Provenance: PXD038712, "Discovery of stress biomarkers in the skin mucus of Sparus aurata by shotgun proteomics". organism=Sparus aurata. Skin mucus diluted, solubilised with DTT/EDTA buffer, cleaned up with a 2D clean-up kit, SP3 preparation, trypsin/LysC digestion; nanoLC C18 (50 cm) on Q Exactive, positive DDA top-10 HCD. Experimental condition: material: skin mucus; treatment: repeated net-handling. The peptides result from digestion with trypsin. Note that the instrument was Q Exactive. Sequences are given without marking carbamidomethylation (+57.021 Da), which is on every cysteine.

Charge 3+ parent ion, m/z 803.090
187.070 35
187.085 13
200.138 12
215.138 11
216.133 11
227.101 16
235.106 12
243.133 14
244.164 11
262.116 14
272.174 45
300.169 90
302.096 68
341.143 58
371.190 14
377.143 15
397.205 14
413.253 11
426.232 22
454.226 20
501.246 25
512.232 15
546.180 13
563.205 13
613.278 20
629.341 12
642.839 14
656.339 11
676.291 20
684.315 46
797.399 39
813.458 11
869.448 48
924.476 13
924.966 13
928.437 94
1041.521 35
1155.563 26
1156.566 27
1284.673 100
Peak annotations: 244.164 -> y2 +PK | 501.246 -> y4 +PC | 629.341 -> y5 +K | 813.458 -> y7 +AL | 1284.673 -> y11 | 642.839 -> y11^2 | 869.448 -> y15^2 | 300.169 -> b2 +LW | 413.253 -> b3 +I | 924.476 -> y16-H2O^2 | 924.966 -> y16-NH3^2 | 272.174 -> a2 | 341.143 -> internal PEN | 371.190 -> internal IEQ | 426.232 -> internal NIPT | 454.226 -> internal PENI | 656.339 -> internal PTCLAL
Top candidate: LWIEQPENIPTCLALKPCPK, 90%
Modified residues: only the fixed ones
Chemical formula: C109H175N27O30S2
Calculated monoisotopic mass: 2406.2440 Da
Source protein: peptidyl-tRNA hydrolase (PTRHD1, A0A671V449)
Measured neutral mass: 2406.248 Da
Order not shown by the fragments: L1-W2, E4-Q5, P6-I9, P10-L13, A14-L15, P17-C18, P19-K20
Probable co-eluting peptide: DADFNIMLATDSYK (2+), giving 187.070 -> b2 | 302.096 -> b3 | 397.205 -> y3 | 512.232 -> y4 | 563.205 -> b5 | 613.278 -> y5 | 676.291 -> b6 | 684.315 -> y6 | 797.399 -> y7 | 928.437 -> y8 | 1041.521 -> y9 | 1155.563 -> y10